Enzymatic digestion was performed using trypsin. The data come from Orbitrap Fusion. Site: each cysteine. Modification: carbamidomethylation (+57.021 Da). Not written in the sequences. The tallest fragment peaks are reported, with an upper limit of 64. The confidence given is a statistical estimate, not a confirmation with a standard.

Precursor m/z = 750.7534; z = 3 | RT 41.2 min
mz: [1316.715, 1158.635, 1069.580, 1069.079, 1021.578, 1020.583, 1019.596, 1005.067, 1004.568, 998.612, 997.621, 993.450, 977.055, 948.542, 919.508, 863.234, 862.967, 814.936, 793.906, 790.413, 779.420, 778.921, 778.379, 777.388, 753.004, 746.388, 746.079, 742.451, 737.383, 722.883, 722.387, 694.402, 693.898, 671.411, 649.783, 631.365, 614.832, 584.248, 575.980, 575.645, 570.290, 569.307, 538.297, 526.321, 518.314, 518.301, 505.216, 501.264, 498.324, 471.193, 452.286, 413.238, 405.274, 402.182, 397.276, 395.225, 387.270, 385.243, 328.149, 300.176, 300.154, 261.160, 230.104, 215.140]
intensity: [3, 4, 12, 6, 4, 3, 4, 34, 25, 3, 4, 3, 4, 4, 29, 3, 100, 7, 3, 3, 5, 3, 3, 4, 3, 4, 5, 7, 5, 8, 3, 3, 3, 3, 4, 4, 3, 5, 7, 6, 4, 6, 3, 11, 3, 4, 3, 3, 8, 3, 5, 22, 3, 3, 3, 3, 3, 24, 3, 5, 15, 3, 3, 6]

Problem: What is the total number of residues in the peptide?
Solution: 21 residues.

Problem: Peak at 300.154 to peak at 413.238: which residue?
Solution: They sit 113.084 apart, and that matches leucine or isoleucine (L/I) (residue mass 113.084).

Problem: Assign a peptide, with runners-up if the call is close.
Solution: LEGIIPAIESAHAFAVLDQKK
Confidence: 0.99

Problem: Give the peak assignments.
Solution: y16^2+ at 862.967, y19^2+ isotope at 1005.067, y17^2+ at 919.508, y19^2+ at 1004.568, a4 at 385.243, b4 at 413.238, b3 at 300.154, y20^2+ isotope at 1069.580, b5 at 526.321, a5 at 498.324, a2 at 215.140, y20^2+ at 1069.079, y14^2+ isotope at 779.420, y4 at 518.301, y9 at 1019.596, y5 at 631.365, y8 at 948.542, y13^2+ at 722.387, y14^2+ at 778.921, b7 at 694.402, b4-H2O at 395.225, y4-NH3 at 501.264

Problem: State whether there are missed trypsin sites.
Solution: 1 altogether: after K20.

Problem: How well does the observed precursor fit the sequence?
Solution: That is an error of -1.6 ppm, since the calculated m/z is 750.7546.

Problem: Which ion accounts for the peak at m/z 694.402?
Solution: m/z 694.402 is labelled b7, which refers to the first 7 residues (LEGIIPA), charge 1+.

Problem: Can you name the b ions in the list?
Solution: b3, b4, b5 and b7.